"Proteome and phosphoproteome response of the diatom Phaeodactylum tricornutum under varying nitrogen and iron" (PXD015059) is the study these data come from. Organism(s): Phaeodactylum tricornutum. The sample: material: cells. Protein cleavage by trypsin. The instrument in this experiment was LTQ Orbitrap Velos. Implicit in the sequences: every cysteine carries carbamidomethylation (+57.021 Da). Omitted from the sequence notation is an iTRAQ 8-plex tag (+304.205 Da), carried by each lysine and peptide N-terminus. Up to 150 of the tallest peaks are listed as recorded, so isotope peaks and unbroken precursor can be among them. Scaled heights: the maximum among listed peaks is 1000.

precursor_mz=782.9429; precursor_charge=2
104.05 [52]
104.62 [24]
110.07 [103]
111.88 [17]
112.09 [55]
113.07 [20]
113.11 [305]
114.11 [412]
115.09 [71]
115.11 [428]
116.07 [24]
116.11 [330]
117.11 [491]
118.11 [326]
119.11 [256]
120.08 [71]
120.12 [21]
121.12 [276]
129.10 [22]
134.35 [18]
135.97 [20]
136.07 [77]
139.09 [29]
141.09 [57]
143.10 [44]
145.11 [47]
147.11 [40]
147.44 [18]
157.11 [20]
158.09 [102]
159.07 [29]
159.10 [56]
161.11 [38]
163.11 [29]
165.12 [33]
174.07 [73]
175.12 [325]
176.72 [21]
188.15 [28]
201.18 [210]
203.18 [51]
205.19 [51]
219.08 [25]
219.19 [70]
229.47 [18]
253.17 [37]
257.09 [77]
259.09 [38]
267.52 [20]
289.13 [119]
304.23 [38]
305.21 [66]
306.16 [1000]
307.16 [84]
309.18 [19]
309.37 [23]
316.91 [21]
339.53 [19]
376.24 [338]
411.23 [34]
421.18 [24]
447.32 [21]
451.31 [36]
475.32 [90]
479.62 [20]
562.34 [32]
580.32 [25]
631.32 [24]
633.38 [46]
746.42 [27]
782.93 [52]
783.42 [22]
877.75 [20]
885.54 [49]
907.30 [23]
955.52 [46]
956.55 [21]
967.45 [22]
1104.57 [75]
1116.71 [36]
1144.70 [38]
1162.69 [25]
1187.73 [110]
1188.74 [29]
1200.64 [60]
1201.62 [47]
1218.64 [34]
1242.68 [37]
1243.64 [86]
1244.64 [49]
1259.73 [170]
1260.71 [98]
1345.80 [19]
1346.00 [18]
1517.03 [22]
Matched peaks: 175.12 [y1], 306.16 [y2], 421.18 [y3], 376.24 [b1], 475.32 [b2], 562.34 [b3], 633.38 [b4], 1144.70 [b8], 1259.73 [b9], 157.11 [y1-H2O], 158.09 [y1-NH3], 289.13 [y2-NH3], 885.54 [b6-NH3], 1242.68 [b9-NH3], 447.32 [a2], 159.07 [int(SA)], 104.05 [imm. M], 112.09 [imm. R-NH3], 305.21 [whole tag], 113.11 [tag reporter], 114.11 [tag reporter], 115.11 [tag reporter], 116.11 [tag reporter], 117.11 [tag reporter], 118.11 [tag reporter], 119.11 [tag reporter], 120.12 [tag reporter], 121.12 [tag reporter], 307.16 [y2 isotope]
Proposed peptide: AVSALRLEDMR, probability 99%
Chemical formula: C59[13C]7H117N20[15N]O20S | Monoisotopic mass: 1563.8710 Da | Precursor error: +0.2 ppm | Cleavages seen: 7 of 10 | From protein: Ribulose bisphosphate carboxylase large chain (rbcL, Q9TK52) | Position in protein: 133-143 | Organism: Phaeodactylum tricornutum | Observed mass: 1563.871 Da